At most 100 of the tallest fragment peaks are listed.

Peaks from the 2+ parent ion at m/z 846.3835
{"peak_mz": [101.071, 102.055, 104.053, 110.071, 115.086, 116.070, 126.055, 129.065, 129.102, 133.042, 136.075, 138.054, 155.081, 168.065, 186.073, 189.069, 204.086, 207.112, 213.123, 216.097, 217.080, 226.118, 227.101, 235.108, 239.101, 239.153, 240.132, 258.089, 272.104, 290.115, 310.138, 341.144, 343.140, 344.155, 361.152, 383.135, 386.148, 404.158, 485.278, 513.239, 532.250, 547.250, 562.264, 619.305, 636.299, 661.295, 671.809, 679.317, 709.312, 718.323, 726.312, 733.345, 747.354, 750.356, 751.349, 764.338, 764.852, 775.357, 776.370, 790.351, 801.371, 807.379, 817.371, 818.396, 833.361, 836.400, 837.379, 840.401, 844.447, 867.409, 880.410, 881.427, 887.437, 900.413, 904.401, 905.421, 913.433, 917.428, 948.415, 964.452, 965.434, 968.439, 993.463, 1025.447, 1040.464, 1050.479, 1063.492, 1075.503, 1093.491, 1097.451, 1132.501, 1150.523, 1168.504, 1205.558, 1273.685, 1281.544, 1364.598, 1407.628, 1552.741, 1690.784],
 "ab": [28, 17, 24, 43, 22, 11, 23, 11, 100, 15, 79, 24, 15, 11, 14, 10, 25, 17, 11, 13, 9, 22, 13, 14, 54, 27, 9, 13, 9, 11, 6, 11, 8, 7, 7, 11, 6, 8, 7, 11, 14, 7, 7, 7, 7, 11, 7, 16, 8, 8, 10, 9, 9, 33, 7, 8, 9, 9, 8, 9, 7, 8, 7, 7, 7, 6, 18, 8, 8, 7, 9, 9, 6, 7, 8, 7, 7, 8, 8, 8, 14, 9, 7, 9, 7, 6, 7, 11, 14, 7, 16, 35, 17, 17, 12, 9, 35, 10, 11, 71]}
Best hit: MGTNKFASQQGMTAYG [very high, 99%]
PTMs: none | Monoisotopic mass: 1690.7443 Da | Intensity explained: 35% | Bond coverage: 13 of 15 | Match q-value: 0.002 | Protein match: Calponin-1 (Cnn1, Q08091) | Species: Mus musculus | Measured neutral mass: 1690.752 Da | Residues whose order the peaks leave open: M1-G2, Y15-G16
Matched peaks: 239.101: y2; 310.138: y3; 189.069: b2; 290.115: b3; 404.158: b4; 532.250: b5; 679.317: b6; 750.356: b7; 837.379: b8; 965.434: b9; 1093.491: b10; 547.250: b10++; 1150.523: b11; 1281.544: b12; 636.299: y12-NH3++; 272.104: b3-H2O; 386.148: b4-H2O; 661.295: b6-H2O; 733.345: b7-NH3; 948.415: b9-NH3; 1075.503: b10-H2O; 1132.501: b11-H2O; 1364.598: b13-H2O; 718.323: b14-H2O++; 344.155: internal SQQ; 361.152: internal GMTA; 101.071: immonium Q; 104.053: immonium M; 136.075: immonium Y

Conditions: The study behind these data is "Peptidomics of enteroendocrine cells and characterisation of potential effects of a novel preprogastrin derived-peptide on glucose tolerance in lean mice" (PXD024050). The sample was prepared from Mus musculus. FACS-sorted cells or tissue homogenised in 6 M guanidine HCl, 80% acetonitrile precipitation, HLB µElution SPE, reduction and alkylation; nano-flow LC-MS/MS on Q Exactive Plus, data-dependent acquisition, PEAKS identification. No protease was added before measurement.